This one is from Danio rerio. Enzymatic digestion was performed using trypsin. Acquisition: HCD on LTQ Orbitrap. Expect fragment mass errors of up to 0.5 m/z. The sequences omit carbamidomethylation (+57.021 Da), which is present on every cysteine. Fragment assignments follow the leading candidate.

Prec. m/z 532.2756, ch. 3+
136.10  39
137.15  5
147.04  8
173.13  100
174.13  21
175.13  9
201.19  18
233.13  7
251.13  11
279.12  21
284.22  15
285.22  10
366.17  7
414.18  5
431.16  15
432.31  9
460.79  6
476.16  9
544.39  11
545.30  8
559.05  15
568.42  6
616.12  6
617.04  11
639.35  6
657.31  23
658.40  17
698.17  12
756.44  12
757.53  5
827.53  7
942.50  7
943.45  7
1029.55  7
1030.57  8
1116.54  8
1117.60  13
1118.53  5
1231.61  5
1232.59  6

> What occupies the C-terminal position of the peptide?
K = lysine.

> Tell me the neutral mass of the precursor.
It is 1593.805 Da, since (m/z − 1.00728) × 3 gives that value.

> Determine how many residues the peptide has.
Residue count: 14.

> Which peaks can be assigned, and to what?
y1 = 147.04, y2 = 284.22, y3 = 431.16, y4 = 544.39, y5 = 657.31, y6 = 756.44, y7 = 827.53, y8 = 942.50, y9 = 1029.55, y10 = 1116.54, y10++ = 559.05, y11 = 1231.61, y11++ = 616.12, y12++ = 698.17, b2 = 201.19, y5-H2O = 639.35, b9-H2O++ = 460.79, a2 = 173.13, imm(Y) = 136.10, y6 iso1 = 757.53

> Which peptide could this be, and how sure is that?
* SLYDSSDAVLIFHK | 0.99

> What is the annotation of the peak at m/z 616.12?
Ion: y11++. m/z: 616.12. Corresponds to the last 11 residues (DSSDAVLIFHK), charge 2+.